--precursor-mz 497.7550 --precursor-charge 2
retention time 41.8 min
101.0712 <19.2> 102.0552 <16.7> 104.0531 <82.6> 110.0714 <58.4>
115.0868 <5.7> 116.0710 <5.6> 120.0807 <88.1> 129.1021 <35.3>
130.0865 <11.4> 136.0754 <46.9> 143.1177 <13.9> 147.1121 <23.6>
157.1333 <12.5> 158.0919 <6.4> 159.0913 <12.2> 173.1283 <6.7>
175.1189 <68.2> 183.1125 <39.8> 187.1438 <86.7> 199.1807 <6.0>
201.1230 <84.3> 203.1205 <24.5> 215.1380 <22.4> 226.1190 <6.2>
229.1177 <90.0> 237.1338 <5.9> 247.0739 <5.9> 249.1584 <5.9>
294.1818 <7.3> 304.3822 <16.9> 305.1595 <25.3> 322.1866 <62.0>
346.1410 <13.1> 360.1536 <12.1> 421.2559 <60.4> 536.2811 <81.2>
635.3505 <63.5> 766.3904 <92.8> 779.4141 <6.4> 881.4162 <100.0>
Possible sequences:
1. IDMVDVFR 99%
Chemical formula: C44H71N11O13S | Precursor mass error: +0.1 ppm | Matched intensity: 65% | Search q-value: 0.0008 | Neutral mass: 993.495 Da
Peak annotations: Imm-M (104.0531), Imm-F (120.0807), y1-NH3 (158.0919), y1 (175.1189), a2 (201.1230), b2 (229.1177), internal DM (247.0739), y2-NH3 (305.1595), y2 (322.1866), internal DMV (346.1410), b3 (360.1536), y3 (421.2559), y4 (536.2811), y5 (635.3505), y6 (766.3904), y7 (881.4162)

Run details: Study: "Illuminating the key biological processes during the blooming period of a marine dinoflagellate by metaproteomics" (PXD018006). The biological material was derived from Prorocentrum donghaiense. Sample conditions: material: cells (field phytoplankton); setting: coastal sea, dinoflagellate bloom area; extract: tryptic peptides, high-pH reversed-phase fraction. Digested with trypsin. The peptide ions were fragmented by HCD; the mass spectrometer was Q Exactive HF.